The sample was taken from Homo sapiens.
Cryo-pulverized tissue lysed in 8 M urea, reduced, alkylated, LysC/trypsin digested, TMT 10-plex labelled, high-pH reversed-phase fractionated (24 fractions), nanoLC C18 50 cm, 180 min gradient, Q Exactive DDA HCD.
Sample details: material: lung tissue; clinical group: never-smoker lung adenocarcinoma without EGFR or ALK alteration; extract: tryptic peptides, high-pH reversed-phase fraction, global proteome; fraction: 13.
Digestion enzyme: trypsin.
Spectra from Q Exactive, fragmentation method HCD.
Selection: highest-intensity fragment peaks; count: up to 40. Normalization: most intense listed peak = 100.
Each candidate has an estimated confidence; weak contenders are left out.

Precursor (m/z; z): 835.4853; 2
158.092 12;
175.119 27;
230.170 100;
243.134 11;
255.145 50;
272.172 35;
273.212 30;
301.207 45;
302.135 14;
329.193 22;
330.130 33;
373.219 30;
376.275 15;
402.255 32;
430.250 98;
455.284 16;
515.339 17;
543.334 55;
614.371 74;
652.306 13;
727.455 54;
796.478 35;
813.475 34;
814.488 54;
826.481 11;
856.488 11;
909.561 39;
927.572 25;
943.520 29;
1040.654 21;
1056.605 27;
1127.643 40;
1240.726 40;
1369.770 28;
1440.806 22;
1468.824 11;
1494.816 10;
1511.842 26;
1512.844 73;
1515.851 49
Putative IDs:
  [+229.1629]-AELALSLLQETPR: 0.99
Modifications: a TMT 6/10/11-plex tag on the N-terminus
Mass error: -3.2 ppm
Intensity explained: 75%
Bond coverage: 11 of 12
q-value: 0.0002
Species: Homo sapiens
Peak identities: 175.119 [y1 +R], 272.172 [y2 +P], 373.219 [y3 +T], 856.488 [y7], 943.520 [y8 +S], 1056.605 [y9 +L], 1127.643 [y10 +A], 1240.726 [y11 +L], 1369.770 [y12 +E], 301.207 [b1 +[+229.1629]-A], 430.250 [b2 +E], 543.334 [b3 +L], 614.371 [b4 +A], 727.455 [b5 +L], 814.488 [b6 +S], 927.572 [b7 +L], 1040.654 [b8 +L], 158.092 [y1-NH3], 255.145 [y2-NH3], 796.478 [b6-H2O], 909.561 [b7-H2O], 273.212 [a1], 402.255 [a2], 515.339 [a3], 826.481 [precursor-H2O++], 243.134 [internal-EL], 230.170 [intact tag]